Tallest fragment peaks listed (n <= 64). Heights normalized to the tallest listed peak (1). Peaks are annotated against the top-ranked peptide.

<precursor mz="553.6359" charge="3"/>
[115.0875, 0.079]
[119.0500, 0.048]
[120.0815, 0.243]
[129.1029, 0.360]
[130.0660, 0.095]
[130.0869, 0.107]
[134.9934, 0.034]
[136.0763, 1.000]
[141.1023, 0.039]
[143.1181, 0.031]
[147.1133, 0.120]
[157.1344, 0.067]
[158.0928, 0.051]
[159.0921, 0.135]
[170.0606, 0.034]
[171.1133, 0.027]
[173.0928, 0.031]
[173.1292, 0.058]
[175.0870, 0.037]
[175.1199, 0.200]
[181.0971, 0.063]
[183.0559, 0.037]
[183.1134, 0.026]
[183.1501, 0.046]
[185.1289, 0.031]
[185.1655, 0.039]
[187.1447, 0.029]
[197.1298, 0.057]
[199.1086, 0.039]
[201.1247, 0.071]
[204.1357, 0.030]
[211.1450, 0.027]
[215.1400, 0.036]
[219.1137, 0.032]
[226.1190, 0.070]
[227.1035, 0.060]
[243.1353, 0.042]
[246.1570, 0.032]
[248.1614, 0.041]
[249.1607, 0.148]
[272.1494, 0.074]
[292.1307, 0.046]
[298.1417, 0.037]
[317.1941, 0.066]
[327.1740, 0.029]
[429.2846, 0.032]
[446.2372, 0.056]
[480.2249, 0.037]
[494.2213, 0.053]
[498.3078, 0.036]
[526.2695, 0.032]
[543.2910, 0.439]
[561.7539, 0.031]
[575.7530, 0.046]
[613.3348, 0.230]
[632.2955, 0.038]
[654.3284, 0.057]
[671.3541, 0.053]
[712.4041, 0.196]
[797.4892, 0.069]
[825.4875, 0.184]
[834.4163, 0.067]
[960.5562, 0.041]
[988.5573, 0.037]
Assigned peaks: 136.0763 is imm. Y, 158.0928 is y1-NH3, 175.1199 is y1, 199.1086 is internal PE-CO, 226.1190 is internal QP, 227.1035 is internal PE, 246.1570 is y2, 272.1494 is y5^2+, 292.1307 is internal YQ, 298.1417 is internal PEA, 317.1941 is y3, 327.1740 is y6-H2O^2+, 446.2372 is y4, 498.3078 is b4, 526.2695 is y5-NH3, 543.2910 is y5, 613.3348 is b5, 654.3284 is y6-NH3, 671.3541 is y6, 712.4041 is b6, 797.4892 is a7, 825.4875 is b7, 834.4163 is y7, 960.5562 is a8, 988.5573 is b8
Sequences that fit:
1. IRIDDVLYQPEAAR [high]
Modifications: none | Chemical formula: C73H119N21O23 | Share of listed intensity explained: 56% | From protein: Regulator of nucleoside diphosphate kinase (rnk, Q1PZ96) | Protein positions: 122-135 | Organism: Kuenenia stuttgartiensis | Precursor neutral mass: 1657.886 Da

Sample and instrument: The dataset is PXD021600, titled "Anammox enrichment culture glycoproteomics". Species in the dataset: Candidatus Kuenenia stuttgartensis and Candidatus Brocadia sapporoensis. The study characterises the surface-layer protein glycosylation of anammox bacteria, mainly Ca. Kuenenia stuttgartiensis, using a new untargeted glycoproteomics approach that bins glycan masses from high-resolution shotgun proteomics data. Enrichment culture biomass and a gel-isolated putative surface-layer protein of Ca. Brocadia sapporoensis were analysed. Recorded for this sample: material: enrichment culture biomass. Protein cleavage by trypsin. Recorded with HCD fragmentation (instrument: Q Exactive).